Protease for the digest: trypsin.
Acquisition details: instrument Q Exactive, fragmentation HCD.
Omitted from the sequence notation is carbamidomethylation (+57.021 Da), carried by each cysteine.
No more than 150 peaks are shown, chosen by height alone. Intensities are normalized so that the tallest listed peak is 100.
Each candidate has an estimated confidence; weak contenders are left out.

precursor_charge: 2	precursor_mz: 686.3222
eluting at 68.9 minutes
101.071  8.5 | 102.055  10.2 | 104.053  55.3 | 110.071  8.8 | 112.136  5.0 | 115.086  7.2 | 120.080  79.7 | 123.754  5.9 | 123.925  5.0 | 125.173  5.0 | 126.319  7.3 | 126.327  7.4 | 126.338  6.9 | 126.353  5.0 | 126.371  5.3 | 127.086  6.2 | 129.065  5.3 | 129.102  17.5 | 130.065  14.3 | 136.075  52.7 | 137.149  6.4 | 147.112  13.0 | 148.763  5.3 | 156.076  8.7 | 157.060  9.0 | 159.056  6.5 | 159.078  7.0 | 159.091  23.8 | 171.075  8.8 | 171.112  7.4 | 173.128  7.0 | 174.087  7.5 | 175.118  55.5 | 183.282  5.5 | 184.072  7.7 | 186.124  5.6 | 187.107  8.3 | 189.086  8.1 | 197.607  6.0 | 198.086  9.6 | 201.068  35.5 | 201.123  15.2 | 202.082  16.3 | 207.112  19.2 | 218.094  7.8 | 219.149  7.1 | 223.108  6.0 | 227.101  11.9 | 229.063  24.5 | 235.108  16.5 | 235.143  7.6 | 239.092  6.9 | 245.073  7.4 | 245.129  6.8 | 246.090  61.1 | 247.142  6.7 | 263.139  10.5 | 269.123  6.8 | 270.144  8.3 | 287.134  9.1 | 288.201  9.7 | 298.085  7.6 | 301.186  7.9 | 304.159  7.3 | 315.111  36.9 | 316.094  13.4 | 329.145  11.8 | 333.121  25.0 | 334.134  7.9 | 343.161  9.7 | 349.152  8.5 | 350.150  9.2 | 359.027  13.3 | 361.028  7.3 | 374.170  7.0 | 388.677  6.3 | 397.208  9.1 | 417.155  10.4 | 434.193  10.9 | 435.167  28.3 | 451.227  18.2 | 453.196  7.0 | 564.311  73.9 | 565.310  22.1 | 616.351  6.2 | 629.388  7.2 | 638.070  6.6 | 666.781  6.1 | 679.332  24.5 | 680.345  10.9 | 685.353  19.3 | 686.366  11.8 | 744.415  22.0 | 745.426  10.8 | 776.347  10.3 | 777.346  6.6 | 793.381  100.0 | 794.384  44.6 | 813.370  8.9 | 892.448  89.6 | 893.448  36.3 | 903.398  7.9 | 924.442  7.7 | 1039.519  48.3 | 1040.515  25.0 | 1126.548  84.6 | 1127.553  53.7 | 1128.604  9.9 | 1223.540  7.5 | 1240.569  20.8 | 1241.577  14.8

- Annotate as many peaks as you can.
  imm E 102.055; imm M 104.053; imm F 120.080; internal NS-CO 174.087; y1 175.118; internal NS-H2O 184.072; internal NS 202.082; internal SF-CO 207.112; a2 218.094; internal FV-CO 219.149; b2-NH3 229.063; internal SF 235.108; b2 246.090; internal FV 247.142; y2-NH3 287.134; y2 304.159; b3-H2O 315.111; b3-NH3 316.094; internal VND 329.145; b3 333.121; internal NDI 343.161; internal NSF 349.152; y6-NH3++ 388.677; y3 451.227; y4 564.311; y4 iso1 565.310; y5 679.332; y6-NH3 776.347; y6-NH3 iso1 777.346; y6 793.381; y6 iso1 794.384; y7 892.448; y7 iso1 893.448; b8-H2O 903.398; y8 1039.519; y8 iso1 1040.515; y9 1126.548; y9 iso1 1127.553

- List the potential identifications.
    MNSFVNDIFER, probability 0.99

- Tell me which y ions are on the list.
  y1, y2, y3, y4, y5, y6, y7, y8 and y9.